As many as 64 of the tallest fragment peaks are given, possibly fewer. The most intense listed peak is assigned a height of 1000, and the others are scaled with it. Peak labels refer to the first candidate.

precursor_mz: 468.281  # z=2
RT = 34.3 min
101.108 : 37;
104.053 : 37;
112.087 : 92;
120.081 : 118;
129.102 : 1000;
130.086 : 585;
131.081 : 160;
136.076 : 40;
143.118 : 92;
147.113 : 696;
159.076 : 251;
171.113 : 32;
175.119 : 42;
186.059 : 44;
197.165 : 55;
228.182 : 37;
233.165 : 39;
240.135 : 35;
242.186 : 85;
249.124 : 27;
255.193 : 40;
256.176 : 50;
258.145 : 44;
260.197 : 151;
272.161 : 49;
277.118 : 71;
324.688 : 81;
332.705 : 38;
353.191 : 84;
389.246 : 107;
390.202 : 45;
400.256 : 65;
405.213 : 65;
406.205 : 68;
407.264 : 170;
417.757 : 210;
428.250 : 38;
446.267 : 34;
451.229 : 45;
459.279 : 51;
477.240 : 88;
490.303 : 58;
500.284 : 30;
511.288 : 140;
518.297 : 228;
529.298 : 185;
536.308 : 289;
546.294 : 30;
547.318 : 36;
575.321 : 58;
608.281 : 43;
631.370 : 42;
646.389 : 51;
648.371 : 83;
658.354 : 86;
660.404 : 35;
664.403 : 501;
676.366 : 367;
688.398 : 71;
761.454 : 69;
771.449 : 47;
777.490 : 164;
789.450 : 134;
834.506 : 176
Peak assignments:
| m/z | ion |
|---|---|
| 147.11 | y1 +K |
| 260.20 | y2 +L |
| 407.26 | y3 +F |
| 536.31 | y4 +E |
| 664.40 | y5 +K |
| 332.71 | y5++ |
| 777.49 | y6 +L |
| 389.25 | y6++ |
| 834.51 | y7 +G |
| 417.76 | y7++ |
| 159.08 | b2 +TG |
| 272.16 | b3 +L |
| 400.26 | b4 +K |
| 529.30 | b5 +E |
| 676.37 | b6 +F |
| 789.45 | b7 +L |
| 129.10 | y1-H2O |
| 130.09 | y1-NH3 |
| 242.19 | y2-H2O |
| 518.30 | y4-H2O |
| 646.39 | y5-H2O |
| 511.29 | b5-H2O |
| 658.35 | b6-H2O |
| 131.08 | a2 |
| 648.37 | a6 |
| 761.45 | a7 |
| 459.28 | parent-H2O++ |
| 143.12 | int. GL-CO |
| 171.11 | int. GL |
| 240.14 | int. KE-H2O |
| 249.12 | int. EF-CO |
| 258.15 | int. KE |
| 277.12 | int. EF |
| 390.20 | int. EFL |
| 405.21 | int. KEF |
| 428.25 | int. GLKE |
| 101.11 | K immonium |
| 120.08 | F immonium |
Shortlist: {"TGLKEFLK": 0.99}
Molecular formula: C44H74N10O12; Explained intensity: 83%; Bond coverage: 7 of 7; Protein: Apolipoprotein B-100 (APOB, P04114); Organism: Homo sapiens; Precursor neutral mass: 934.547 Da; Stretches of unproven order: none

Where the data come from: Sampled organism(s): Homo sapiens. Experimental condition: material: cultured cells incubated with human plasma; treatment: human plasma and biotin (TurboID proximity labeling); extract: streptavidin pull-down of biotinylated proteins. Enzyme used for proteolysis: trypsin. Setup: Q Exactive, HCD.